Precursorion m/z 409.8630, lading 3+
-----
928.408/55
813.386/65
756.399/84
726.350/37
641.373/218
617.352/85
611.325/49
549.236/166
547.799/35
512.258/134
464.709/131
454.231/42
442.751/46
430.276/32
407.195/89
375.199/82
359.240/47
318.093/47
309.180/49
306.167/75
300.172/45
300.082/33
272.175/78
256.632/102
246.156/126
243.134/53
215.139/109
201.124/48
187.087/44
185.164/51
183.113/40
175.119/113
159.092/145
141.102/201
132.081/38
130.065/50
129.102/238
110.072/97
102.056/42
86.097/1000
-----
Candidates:
#1 LWDSDVHEAR	99%
Monoisotopic mass: 1226.5680 Da
Precursor mass error: -0.7 ppm
Cleavages seen: 8 of 9
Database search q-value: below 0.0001
Protein match: DNA alkylation repair protein (Pden_2256, A1B4A4)
Protein's organism: Paracoccus denitrificans
Assigned peaks:
- L/I immonium, 86.10
- E immonium, 102.06
- H immonium, 110.07
- W immonium, 159.09
- y1, 175.12
- y2, 246.16
- y4^2+, 256.63
- a2, 272.18
- DSD-H2O internal, 300.08
- b2, 300.17
- y5^2+, 306.17
- DSD internal, 318.09
- y3, 375.20
- y7^2+, 407.20
- y8^2+, 464.71
- y4, 512.26
- y9-NH3^2+, 549.24
- y5, 611.33
- y6, 726.35
- y7, 813.39
- y8, 928.41
Likely co-fragmented peptide: IEVKDPNAIAR (3+, m/z 409.23): b2 243.13, y3 359.24, y4 430.28, y6 641.37, y7 756.40

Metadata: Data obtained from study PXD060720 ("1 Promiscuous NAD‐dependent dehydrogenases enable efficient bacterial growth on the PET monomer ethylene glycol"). Taxonomy: Paracoccus denitrificans SD1. Experimental condition: material: cells. Digestion of the proteins employed trypsin. Instrument: Orbitrap Exploris 480 (fragmentation by HCD).